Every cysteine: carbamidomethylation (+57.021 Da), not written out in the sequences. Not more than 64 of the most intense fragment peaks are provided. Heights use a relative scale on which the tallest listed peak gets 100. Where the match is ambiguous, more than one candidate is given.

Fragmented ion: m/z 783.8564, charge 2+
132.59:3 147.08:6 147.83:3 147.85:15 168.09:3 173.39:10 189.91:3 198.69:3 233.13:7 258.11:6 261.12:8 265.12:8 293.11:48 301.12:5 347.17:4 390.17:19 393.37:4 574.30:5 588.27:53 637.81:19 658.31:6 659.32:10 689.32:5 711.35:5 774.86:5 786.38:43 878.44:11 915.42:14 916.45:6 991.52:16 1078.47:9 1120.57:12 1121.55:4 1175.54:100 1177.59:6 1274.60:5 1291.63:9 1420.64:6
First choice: YEVPYEPDAGVGDR
Est. probability: 0.99
Modified residues: none
Molecular formula: C69H99N17O25
Precursor error: -1.0 ppm
Share of listed intensity explained: 69%
Bond coverage: 8 of 13
What each peak is: 233.13 = internal-PY-CO | 261.12 = internal-PY | 265.12 = a2 | 293.11 = b2 | 347.17 = y3 | 390.17 = internal-PYE | 574.30 = y6 | 588.27 = y11^2+ | 637.81 = y12^2+ | 689.32 = y7 | 786.38 = y8 | 915.42 = y9 | 1078.47 = y10 | 1175.54 = y11 | 1274.60 = y12

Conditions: Sample: Ferrimicrobium acidiphilum DSM 19497. The study asks which respiratory proteins let the acidophilic actinobacterium Ferrimicrobium acidiphilum oxidise extracellular ferrous iron, combining in situ absorbance kinetics on intact cells with genomic and proteomic analysis. For the proteome, a single cell pellet was digested and fractionated offline into 12 fractions, each analysed by LC-MS/MS. Recorded for this sample: run type: fraction series; strain: DSM 19497; material: cells; fraction: basic reverse phase fraction 04. The protease used was trypsin. Fragmentation was carried out by HCD, with Orbitrap Fusion as the instrument.